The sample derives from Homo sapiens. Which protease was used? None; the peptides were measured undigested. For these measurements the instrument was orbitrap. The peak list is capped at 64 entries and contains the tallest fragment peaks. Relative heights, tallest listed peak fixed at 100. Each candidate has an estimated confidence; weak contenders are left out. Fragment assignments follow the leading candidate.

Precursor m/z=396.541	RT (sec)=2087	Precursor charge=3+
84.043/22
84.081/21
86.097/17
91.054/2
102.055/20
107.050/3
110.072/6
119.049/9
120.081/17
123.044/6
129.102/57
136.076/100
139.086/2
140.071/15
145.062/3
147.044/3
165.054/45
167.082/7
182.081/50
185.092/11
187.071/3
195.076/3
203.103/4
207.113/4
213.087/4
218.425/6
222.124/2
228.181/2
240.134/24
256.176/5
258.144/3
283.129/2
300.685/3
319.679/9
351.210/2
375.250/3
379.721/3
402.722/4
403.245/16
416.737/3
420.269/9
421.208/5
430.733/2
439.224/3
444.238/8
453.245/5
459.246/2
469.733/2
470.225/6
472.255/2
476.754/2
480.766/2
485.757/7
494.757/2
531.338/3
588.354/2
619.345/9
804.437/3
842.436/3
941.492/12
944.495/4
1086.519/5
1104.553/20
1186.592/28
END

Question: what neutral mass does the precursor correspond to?
Applying (m/z − 1.00728) × 3 yields 1186.601 Da.

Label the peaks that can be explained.
y1 = 182.081, y2 = 283.129, b2 = 256.176, b3 = 403.245, b4 = 531.338, b7 = 804.437, b7++ = 402.722, b8++ = 453.245, b2-NH3++ = 120.081, b5-H2O++ = 300.685, b8-H2O++ = 444.238, a2 = 228.181, a3 = 375.250, imm(E-H2O) = 84.043, imm(K-NH3) = 84.081, imm(E) = 102.055, imm(Y) = 136.076

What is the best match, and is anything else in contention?
RVFKSGETTY
ID confidence: very strong

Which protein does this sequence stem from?
E3 ubiquitin-protein ligase UBR1 (UBR1, Q8IWV7), residues 101 to 110.

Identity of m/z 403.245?
m/z 403.245 is identified as b3, representing the first 3 residues (RVF), charge 1+.